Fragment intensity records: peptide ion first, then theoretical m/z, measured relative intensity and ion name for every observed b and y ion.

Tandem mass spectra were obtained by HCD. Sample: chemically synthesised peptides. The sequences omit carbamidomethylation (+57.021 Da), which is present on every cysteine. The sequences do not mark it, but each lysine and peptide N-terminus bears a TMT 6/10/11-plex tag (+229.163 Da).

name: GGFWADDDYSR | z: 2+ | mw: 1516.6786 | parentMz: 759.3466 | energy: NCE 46
m/z (Th)	abundance	annotation
175.1190	100	y1
262.1510	19	y2
287.1917	29	b1
344.2131	62	b2
425.2143	84	y3
491.2816	78	b3
540.2413	28	y4
655.2682	15	y5
677.3608	28	b4
748.3979	6	b5
770.2952	2	y6
841.3323	3	y7
863.4249	8	b6
978.4518	5	b7
1093.4788	5	b8

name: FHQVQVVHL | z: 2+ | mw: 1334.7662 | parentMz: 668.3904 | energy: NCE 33
m/z (Th)	abundance	annotation
269.1608	100	y2
368.2292	16	y3
371.2159	11	b4++
377.2386	6	b1
435.2452	85	b5++
467.2976	3	y4
484.7794	65	b6++
514.2975	9	b2
534.3136	18	b7++
595.3562	2	y5
602.8431	23	b8++
642.3561	12	b3
694.4246	1	y6
741.4245	15	b4
869.4831	21	b5
959.5421	2	y8
968.5515	28	b6
1067.6199	40	b7

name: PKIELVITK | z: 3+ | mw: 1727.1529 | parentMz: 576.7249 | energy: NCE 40
m/z (Th)	abundance	annotation
342.7441	22	b2++
376.2757	34	y1
399.2861	15	b3++
463.8074	100	b4++
477.3234	54	y2
520.3494	61	b5++
569.8837	47	b6++
590.4075	46	y3
626.4257	11	b7++
676.9495	4	b8++
684.4809	4	b2
689.4759	24	y4
701.4759	3	y8++
797.5649	3	b3
802.5599	16	y5
926.6075	12	b4
931.6025	11	y6
1039.6915	12	b5
1044.6866	6	y7
1138.7600	10	b6
1251.8441	3	b7
1352.8917	1	b8

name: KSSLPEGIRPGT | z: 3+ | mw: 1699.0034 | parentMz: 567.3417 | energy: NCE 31
m/z (Th)	abundance	annotation
120.0655	2	y1
274.1397	20	y3
294.2177	9	b1++
337.7337	7	b2++
381.2497	48	b3++
413.7245	21	y8++
437.7917	90	b4++
486.3181	3	b5++
543.3250	3	y5
550.8394	44	b6++
579.3502	33	b7++
587.4281	2	b1
600.3464	38	y6
635.8922	22	b8++
713.9427	8	b9++
729.3890	11	y7
761.4922	6	b3
762.4691	8	b10++
826.4418	100	y8
874.5762	16	b4
939.5258	9	y9
1026.5579	5	y10
1113.5898	8	y11

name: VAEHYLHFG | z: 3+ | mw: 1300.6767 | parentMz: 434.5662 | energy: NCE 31
m/z (Th)	abundance	annotation
223.1077	57	y2
329.2386	13	b1
333.6923	88	b4++
360.1666	26	y3
387.1901	13	y6++
400.2757	30	b2
415.2239	87	b5++
471.7660	36	b6++
473.2507	10	y4
487.2299	2	y8++
529.3184	100	b3
540.2954	30	b7++
636.3140	15	y5
666.3773	38	b4
773.3729	3	y6
829.4406	27	b5
942.5247	45	b6

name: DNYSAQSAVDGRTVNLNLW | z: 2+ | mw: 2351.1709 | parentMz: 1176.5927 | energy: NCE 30
m/z (Th)	abundance	annotation
318.1812	4	y2
345.1971	31	b1
459.2401	12	b2
594.3120	9	y10++
622.3034	19	b3
709.3354	16	b4
747.3627	5	b12++
780.3726	14	b5
797.8866	4	b13++
847.4208	6	b14++
904.4423	15	b15++
908.4312	19	b6
960.9843	22	b16++
995.4631	8	b7
1004.4978	4	y18++
1018.0057	68	b17++
1066.5002	13	b8
1072.5898	100	y9
1074.5477	69	b18++
1165.5687	10	b9
1187.6167	12	y10
1280.5956	66	b10
1286.6852	5	y11
1357.7223	7	y12
1444.7543	7	y13
1643.8500	5	y15
1730.8821	5	y16

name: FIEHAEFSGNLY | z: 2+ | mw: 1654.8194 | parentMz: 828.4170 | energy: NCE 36
m/z (Th)	abundance	annotation
182.0812	3	y1
295.1652	3	y2
377.2386	19	b1
478.7556	100	b6++
490.3227	18	b2
552.2898	22	b7++
595.8058	7	b8++
619.3653	93	b3
624.3165	9	b9++
681.3380	8	b10++
737.8801	1	b11++
756.4242	33	b4
827.4613	18	b5
956.5039	16	b6
1103.5723	2	b7
1361.6687	1	b10

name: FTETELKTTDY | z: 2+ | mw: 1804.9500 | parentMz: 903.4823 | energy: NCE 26
m/z (Th)	abundance	annotation
377.2386	6	b1
478.2863	3	b2
607.3289	8	b3
654.3842	15	b7++
704.9080	9	b8++
708.3766	3	b4
755.4319	9	b9++
812.9454	100	b10++
837.4192	7	b5
856.4614	5	y5
950.5032	4	b6
969.5454	7	y6
1098.5880	2	y7
1199.6357	7	y8
1328.6783	3	y9
1429.7260	10	y10

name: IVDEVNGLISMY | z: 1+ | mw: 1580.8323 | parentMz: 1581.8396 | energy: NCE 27
m/z (Th)	abundance	annotation
343.2543	5	b1
442.3227	5	b2
557.3496	21	b3
686.3922	15	b4
785.4606	28	b5
899.5035	24	b6
956.5250	19	b7
1069.6091	68	b8
1182.6931	100	b9
1269.7252	35	b10
1400.7656	28	b11

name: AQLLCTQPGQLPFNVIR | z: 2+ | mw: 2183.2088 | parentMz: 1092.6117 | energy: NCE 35
m/z (Th)	abundance	annotation
175.1190	27	y1
288.2030	5	y2
301.2073	34	b1
387.2714	4	y3
429.2659	74	b2
501.3144	6	y4
542.3500	63	b3
648.3828	2	y5
655.4340	49	b4
745.4355	39	y6
815.4647	28	b5
858.5196	14	y7
916.5123	21	b6
986.5782	5	y8
1043.5996	9	y9
1044.5709	59	b7
1140.6523	100	y10
1198.6451	5	b9
1268.7109	20	y11
1326.7037	19	b10
1369.7587	27	y12
1439.7878	16	b11
1529.7893	49	y13
1642.8734	37	y14
1755.9574	18	y15
1797.9519	1	b14
1884.0160	12	y16
1897.0203	2	b15